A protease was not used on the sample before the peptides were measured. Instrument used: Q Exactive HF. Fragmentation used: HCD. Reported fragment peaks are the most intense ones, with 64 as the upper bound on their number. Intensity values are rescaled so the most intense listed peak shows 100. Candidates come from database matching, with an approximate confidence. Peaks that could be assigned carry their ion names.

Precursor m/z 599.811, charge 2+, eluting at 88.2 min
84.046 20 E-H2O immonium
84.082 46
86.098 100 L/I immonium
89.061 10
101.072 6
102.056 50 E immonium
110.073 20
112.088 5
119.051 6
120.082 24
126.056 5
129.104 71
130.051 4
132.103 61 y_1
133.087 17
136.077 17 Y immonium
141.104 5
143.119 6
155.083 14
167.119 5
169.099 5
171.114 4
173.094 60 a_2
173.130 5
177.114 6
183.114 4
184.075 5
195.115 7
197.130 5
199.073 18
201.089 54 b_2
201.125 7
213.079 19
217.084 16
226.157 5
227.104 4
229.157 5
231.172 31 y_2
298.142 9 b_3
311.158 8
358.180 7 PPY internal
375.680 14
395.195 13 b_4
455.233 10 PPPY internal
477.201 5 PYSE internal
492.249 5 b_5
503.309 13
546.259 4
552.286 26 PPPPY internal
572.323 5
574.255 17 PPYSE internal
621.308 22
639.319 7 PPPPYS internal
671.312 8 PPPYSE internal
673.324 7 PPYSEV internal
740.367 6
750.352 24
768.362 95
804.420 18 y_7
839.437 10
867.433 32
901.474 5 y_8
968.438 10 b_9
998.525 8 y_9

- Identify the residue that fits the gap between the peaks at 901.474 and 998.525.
  For a gap of 97.051, the match is proline (P), with residue mass 97.053.

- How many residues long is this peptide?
  Peptide length = 11 residues.

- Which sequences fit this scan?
  AEPPPPYSEVL (near certain)

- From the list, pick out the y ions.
  y1, y2, y7, y8 and y9.

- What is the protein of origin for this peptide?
  Proline-rich protein 7 (PRR7, Q8TB68), residues 160 to 170.

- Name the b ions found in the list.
  b2, b3, b4, b5 and b9.